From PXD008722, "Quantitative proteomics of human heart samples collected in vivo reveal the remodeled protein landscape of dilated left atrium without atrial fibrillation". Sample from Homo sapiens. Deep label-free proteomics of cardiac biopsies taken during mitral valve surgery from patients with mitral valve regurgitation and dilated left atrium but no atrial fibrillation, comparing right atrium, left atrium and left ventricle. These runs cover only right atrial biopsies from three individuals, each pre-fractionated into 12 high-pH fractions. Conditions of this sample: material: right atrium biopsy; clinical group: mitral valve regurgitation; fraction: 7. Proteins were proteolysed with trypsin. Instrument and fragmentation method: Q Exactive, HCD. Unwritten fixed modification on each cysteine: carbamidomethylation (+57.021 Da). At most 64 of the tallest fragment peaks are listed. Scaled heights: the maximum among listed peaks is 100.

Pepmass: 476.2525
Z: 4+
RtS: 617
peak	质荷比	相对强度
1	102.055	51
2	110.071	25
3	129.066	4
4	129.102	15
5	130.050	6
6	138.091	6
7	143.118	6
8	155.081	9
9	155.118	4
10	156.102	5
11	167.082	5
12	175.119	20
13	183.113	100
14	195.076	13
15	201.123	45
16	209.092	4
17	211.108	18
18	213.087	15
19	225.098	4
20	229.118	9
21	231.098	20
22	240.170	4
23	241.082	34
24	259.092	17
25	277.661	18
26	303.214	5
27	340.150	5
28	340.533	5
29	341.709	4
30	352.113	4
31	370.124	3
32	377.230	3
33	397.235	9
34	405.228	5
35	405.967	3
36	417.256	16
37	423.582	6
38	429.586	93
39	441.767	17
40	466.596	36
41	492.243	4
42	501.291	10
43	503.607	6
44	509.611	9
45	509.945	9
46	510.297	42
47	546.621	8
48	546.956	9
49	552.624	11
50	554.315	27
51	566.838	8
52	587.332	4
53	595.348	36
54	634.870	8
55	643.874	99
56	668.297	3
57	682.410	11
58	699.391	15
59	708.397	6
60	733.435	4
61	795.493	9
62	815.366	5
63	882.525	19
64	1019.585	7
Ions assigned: a1 (102.055), Imm-H (110.071), internal PG (155.081), y1 (175.119), a2 (201.123), b2-18 (211.108), internal HS (225.098), b2 (229.118), internal EE-28 (231.098), internal EE-18 (241.082), internal EE (259.092), y4(2+) (277.661), y2 (303.214), b3-18 (340.150), y8(3+) (340.533), y5(2+) (341.709), y10(3+) (397.235), y3 (417.256), y11(3+) (429.586), y7(2+) (441.767), y8-18(2+) (501.291), y8(2+) (510.297), y4 (554.315), y9(2+) (566.838), y10(2+) (595.348), y11-18(2+) (634.870), y11(2+) (643.874), y5 (682.410), y12-18(2+) (699.391), y12(2+) (708.397), y6 (795.493), y7 (882.525), y8 (1019.585)
Peptide matches: {"EVEEEPGIHSLKHNKR": 0.99}
Modified residues: none | Chemical formula: C81H132N26O27 | Calculated monoisotopic mass: 1900.9755 Da | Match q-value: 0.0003 | Protein: Hypoxia up-regulated protein 1 (HYOU1, Q9Y4L1) | Residues: 452-467 | Protein's organism: Homo sapiens | Precursor neutral mass: 1900.981 Da